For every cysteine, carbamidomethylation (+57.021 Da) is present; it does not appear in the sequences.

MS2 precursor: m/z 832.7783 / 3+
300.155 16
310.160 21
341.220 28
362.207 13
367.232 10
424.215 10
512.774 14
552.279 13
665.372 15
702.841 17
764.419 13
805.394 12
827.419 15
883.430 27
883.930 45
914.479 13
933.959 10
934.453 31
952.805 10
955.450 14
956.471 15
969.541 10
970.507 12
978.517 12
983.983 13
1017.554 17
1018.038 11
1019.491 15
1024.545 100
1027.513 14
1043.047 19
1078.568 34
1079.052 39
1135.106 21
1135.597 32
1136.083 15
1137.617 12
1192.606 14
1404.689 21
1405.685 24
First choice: INLAEQGYDLNKIPYVIQYNK (prob. 99%)
Modifications: none; Formula: C115H178N28O34; Theoretical neutral mass: 2495.3060 Da; Cleavages seen: 11 of 20; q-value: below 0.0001; Measured neutral mass: 2495.313 Da; Residues the ladder does not order: I1-N2, G7-K12, P14-Y15, Y19-K21
Annotated peaks:
- 341.22: b(3)
- 424.22: y(3)
- 512.77: y(8) 2+
- 552.28: y(4)
- 665.37: y(5)
- 764.42: y(6)
- 914.48: y(15) 2+
- 978.52: y(16) 2+
- 1024.55: y(8)
- 1043.05: y(17) 2+
- 1078.57: y(18) 2+
- 1135.11: y(19) 2+
- 1137.62: y(9)

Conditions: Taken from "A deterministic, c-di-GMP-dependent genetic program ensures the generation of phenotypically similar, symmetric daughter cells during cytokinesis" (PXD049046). organism=Myxococcus xanthus. Sample conditions: material: cells; treatment: biotin 100 µM and cephalexin 35 µg/ml; time: 4 h; medium: 1% CTT liquid medium; extract: streptavidin enrichment of biotinylated proteins, on-bead tryptic digest. The proteins were cleaved with trypsin. Mass spectrometer Orbitrap Exploris 480, fragmentation HCD.